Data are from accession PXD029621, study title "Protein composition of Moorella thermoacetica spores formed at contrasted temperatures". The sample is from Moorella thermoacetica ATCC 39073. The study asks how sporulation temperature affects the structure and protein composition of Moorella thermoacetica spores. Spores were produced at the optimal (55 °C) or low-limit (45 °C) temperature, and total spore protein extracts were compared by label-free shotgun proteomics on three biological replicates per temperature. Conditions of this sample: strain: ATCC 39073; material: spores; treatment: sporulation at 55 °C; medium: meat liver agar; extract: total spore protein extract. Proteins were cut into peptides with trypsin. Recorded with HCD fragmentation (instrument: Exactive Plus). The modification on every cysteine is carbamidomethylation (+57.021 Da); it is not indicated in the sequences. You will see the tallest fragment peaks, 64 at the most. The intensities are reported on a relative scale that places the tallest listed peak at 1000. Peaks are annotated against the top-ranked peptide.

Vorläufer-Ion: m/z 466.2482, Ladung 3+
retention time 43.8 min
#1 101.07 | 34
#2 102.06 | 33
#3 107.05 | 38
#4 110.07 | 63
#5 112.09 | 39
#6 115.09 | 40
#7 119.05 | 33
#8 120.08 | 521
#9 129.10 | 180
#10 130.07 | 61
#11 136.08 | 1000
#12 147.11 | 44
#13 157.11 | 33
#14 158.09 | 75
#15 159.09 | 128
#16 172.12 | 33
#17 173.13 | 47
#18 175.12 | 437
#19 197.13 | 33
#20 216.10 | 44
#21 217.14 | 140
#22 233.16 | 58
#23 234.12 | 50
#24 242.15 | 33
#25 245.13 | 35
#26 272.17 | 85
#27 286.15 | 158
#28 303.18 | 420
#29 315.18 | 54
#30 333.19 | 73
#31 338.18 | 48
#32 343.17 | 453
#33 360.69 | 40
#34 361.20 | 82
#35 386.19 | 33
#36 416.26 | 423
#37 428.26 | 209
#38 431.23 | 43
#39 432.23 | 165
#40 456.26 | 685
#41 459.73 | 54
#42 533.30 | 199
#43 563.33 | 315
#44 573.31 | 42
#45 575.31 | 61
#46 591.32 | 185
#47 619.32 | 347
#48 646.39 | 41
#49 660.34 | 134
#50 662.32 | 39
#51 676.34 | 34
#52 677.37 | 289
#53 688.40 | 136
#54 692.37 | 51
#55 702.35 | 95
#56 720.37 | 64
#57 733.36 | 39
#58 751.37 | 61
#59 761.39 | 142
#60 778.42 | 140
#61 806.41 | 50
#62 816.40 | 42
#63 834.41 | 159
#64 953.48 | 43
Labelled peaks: y1 +R = 175.12, y2 +Q = 303.18, y3 +I = 416.26, y4 +F = 563.33, y5 +N = 677.37, y6 +T = 778.42, b3 +RGE = 343.17, b4 +I = 456.26, b5 +Y = 619.32, b6 +T = 720.37, b6^2 = 360.69, b7 +N = 834.41, y1-H2O = 157.11, y1-NH3 = 158.09, y2-NH3 = 286.15, y5-NH3 = 660.34, y6-NH3 = 761.39, b6-H2O = 702.35, b7-H2O = 816.40, a3 = 315.18, a4 = 428.26, a5 = 591.32, a6 = 692.37, a7 = 806.41, int TN = 216.10, int IQ = 242.15, immonium Q = 101.07, immonium E = 102.06, immonium R-NH3 = 112.09, immonium F = 120.08, immonium Y = 136.08
Peptide matches:
- RGEIYTNFIQR [0.99]
Modifications: none; Calculated mass: 1395.7259 Da; Cleavages seen: 8 of 10; Stretches of unproven order: R1-E3